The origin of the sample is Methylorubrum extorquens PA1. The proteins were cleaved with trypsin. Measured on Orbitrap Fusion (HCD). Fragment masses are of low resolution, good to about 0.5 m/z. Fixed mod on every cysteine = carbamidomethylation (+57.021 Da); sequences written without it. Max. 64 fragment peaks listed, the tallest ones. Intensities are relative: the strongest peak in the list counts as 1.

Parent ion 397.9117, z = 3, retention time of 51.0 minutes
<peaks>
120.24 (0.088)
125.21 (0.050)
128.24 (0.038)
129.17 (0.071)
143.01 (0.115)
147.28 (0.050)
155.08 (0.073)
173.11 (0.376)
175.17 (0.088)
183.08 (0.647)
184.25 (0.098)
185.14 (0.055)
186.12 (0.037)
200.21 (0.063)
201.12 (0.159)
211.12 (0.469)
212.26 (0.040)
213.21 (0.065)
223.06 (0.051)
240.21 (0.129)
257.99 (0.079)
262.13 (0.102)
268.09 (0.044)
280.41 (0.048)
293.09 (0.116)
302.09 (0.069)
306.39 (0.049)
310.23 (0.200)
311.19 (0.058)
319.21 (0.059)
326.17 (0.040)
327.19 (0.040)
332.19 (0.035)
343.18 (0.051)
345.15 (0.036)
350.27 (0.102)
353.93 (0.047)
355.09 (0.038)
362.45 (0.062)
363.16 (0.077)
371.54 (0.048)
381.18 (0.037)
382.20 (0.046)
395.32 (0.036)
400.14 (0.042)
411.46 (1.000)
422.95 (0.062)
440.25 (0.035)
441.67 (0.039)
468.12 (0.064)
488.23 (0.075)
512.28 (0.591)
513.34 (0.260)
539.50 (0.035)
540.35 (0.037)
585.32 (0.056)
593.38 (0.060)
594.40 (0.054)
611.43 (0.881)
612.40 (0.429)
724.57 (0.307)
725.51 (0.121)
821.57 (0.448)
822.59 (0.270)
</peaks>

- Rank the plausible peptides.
  LSGLPLVIHSR (confident, 99%)

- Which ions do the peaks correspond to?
  a2 = 173.11 | y1 = 175.17 | b2-H2O = 183.08 | b2 = 201.12 | b3-H2O = 240.21 | y2 = 262.13 | y3-H2O = 381.18 | y3-NH3 = 382.20 | y7++ = 411.46 | y4 = 512.28 | y4 iso1 = 513.34 | y5-H2O = 593.38 | y5 = 611.43 | y5 iso1 = 612.40 | y6 = 724.57 | y6 iso1 = 725.51 | y7 = 821.57 | y7 iso1 = 822.59